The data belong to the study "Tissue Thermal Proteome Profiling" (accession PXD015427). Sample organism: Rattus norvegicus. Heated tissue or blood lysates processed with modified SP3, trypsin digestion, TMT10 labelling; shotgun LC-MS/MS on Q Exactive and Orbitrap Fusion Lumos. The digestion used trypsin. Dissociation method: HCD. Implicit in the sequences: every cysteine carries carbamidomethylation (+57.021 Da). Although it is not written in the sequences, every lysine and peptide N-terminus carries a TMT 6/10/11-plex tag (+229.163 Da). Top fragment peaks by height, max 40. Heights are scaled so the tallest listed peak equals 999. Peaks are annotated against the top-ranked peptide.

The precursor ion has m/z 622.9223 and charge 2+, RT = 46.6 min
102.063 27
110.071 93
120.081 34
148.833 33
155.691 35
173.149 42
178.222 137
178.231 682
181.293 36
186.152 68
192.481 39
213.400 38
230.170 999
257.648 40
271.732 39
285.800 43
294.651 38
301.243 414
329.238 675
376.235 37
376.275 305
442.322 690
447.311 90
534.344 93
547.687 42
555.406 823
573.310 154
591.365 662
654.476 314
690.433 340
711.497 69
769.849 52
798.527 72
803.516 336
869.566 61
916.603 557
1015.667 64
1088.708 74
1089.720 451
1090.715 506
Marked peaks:
376.275 → y(1)
447.311 → y(2)
534.344 → y(3)
591.365 → y(4)
690.433 → y(5)
803.516 → y(6)
916.603 → y(7)
329.238 → b(1)
442.322 → b(2)
555.406 → b(3)
654.476 → b(4)
711.497 → b(5)
798.527 → b(6)
869.566 → b(7)
301.243 → a(1)
230.170 → tag ion
Peptide: VLLVGSAK
Est. probability: 0.99
PTMs: only the fixed ones
Theoretical neutral mass: 1243.8270 Da
Explained intensity: 70%
Backbone bonds with an ion: 7 of 7
Stretches of unproven order: none